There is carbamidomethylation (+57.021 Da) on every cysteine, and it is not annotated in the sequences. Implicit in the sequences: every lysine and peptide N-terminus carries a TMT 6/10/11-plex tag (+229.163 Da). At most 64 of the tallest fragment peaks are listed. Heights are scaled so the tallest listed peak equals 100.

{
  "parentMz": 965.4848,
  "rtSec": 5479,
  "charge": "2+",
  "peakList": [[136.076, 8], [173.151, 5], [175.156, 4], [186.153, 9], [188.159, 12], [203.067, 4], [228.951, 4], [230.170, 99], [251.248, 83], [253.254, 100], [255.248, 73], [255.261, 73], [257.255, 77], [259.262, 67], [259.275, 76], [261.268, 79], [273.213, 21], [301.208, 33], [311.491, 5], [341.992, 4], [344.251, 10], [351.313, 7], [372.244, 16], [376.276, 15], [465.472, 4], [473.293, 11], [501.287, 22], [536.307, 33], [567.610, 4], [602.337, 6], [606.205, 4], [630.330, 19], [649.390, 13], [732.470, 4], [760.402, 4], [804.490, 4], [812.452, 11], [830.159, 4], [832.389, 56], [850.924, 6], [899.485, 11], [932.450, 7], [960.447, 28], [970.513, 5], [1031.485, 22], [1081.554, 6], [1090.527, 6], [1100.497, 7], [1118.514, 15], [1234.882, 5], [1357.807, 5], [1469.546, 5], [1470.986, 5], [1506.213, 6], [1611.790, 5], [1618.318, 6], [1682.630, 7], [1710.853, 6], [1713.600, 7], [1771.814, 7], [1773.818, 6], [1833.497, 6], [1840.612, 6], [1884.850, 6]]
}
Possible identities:
1) AAEESDQASYICK (very high, 99%)
Modifications: only the fixed ones
Chemical formula: C76[13C]8H134N18[15N]2O29S
Backbone bonds with an ion: 11 of 12
From protein: Hemicentin (MGAL_10B047027, A0A8B6FU41)
Position in protein: 1813-1825
Taxon: Mytilus galloprovincialis
Peptide ends: one end was not made by the enzyme
Order not fixed by the main ion series: S5-D6
Assigned peaks: 136.08 (imm(Y)), 230.17 (intact tag), 273.21 (a1), 301.21 (b1), 344.25 (a2), 372.24 (b2), 376.28 (y1), 473.29 (a3), 501.29 (b3), 536.31 (y2), 602.34 (a4), 630.33 (b4), 649.39 (y3), 812.45 (y4), 832.39 (b6), 899.49 (y5), 932.45 (a7), 960.45 (b7), 1031.49 (b8), 1081.55 (y7-17), 1090.53 (a9), 1100.50 (b9-18), 1118.51 (b9)

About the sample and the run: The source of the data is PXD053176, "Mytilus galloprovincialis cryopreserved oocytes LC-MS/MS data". The sample was sourced from Mytilus galloprovincialis. Digestion enzyme: trypsin. Run on LTQ Orbitrap Elite.